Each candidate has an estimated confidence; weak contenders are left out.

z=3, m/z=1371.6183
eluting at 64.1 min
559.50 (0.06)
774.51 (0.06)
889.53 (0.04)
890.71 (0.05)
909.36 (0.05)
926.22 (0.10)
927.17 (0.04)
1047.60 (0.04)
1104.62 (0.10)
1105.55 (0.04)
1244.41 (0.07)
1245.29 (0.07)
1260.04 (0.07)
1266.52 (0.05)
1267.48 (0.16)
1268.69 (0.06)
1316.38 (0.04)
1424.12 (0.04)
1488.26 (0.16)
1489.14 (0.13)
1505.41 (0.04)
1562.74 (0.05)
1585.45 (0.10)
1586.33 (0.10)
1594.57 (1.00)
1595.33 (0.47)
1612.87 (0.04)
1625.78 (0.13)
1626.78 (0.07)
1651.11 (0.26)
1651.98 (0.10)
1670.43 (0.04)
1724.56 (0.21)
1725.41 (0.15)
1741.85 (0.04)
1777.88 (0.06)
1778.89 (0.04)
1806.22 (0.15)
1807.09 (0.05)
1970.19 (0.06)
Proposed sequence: SNDWYFLPDGTWLHNGDLIQDGWDYGSADTNPSSLR
Confidence in the match: very likely
Modifications: none
Formula: C184H254N48O61
Monoisotopic mass: 4111.8249 Da
Explained intensity: 67%
Ions assigned:
559.50 (0.06) = y5
774.51 (0.06) = y7
889.53 (0.04) = y8
890.71 (0.05) = ?
909.36 (0.05) = b7-NH3
926.22 (0.10) = b7 or y17-H2O^2+
927.17 (0.04) = ?
1047.60 (0.04) = y10
1104.62 (0.10) = y11
1105.55 (0.04) = ?
1244.41 (0.07) = ?
1245.29 (0.07) = ?
1260.04 (0.07) = ?
1266.52 (0.05) = y33^3+
1267.48 (0.16) = y12
1268.69 (0.06) = ?
1316.38 (0.04) = y24^2+
1424.12 (0.04) = b24^2+
1488.26 (0.16) = y27^2+
1489.14 (0.13) = ?
1505.41 (0.04) = b25^2+
1562.74 (0.05) = ?
1585.45 (0.10) = y29-H2O^2+
1586.33 (0.10) = ?
1594.57 (1.00) = y29^2+
1595.33 (0.47) = ?
1612.87 (0.04) = b28^2+
1625.78 (0.13) = y15
1626.78 (0.07) = y15 isotope
1651.11 (0.26) = y30^2+
1651.98 (0.10) = ?
1670.43 (0.04) = b29^2+
1724.56 (0.21) = y31^2+
1725.41 (0.15) = ?
1741.85 (0.04) = ?
1777.88 (0.06) = b31^2+
1778.89 (0.04) = ?
1806.22 (0.15) = y32^2+
1807.09 (0.05) = ?
1970.19 (0.06) = b35^2+

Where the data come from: Taxon: Verticillium longisporum. Experimental condition: strain: Vl43; material: culture supernatant (exoproteome); medium: simulated xylem medium; time: 4 days in test medium after 4 days pre-culture. Protease for the digest: trypsin. Instrument = LTQ Orbitrap Velos; fragmentation = CID. Fragment tolerance: 0.5 m/z.